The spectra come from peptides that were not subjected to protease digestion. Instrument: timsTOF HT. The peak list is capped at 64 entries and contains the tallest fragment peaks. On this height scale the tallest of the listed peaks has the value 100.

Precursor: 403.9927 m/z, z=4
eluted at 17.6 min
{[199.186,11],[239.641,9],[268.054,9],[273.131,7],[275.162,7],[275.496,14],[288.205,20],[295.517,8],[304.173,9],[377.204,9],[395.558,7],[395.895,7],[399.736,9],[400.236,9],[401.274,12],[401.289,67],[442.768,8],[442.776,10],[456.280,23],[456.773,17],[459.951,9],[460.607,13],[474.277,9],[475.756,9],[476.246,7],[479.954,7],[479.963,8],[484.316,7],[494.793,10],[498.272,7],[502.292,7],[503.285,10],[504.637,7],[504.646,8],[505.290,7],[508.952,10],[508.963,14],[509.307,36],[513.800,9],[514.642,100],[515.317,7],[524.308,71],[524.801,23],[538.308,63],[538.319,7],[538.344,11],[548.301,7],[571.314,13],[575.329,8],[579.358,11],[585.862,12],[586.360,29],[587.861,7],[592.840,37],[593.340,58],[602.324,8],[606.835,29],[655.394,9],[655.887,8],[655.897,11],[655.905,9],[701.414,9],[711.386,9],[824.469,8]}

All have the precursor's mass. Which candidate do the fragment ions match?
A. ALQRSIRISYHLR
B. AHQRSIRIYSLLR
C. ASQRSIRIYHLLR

ASQRSIRIYHLLR, choice C. A count of matched b and y ions gives 2 for A, 4 for B and 10 for C.

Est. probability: 99%
Labelled peaks:
288.205 → y2
401.289 → y3
538.344 → y4
701.414 → y5
585.862 → y9^2+
514.642 → y12^3+
400.236 → b7^2+
456.773 → b8^2+
538.308 → b9^2+
606.835 → b10^2+
655.394 → y10-17^2+
399.736 → precursor-17^4+
538.319 → precursor^3+
655.897 → y10-17^2+ iso1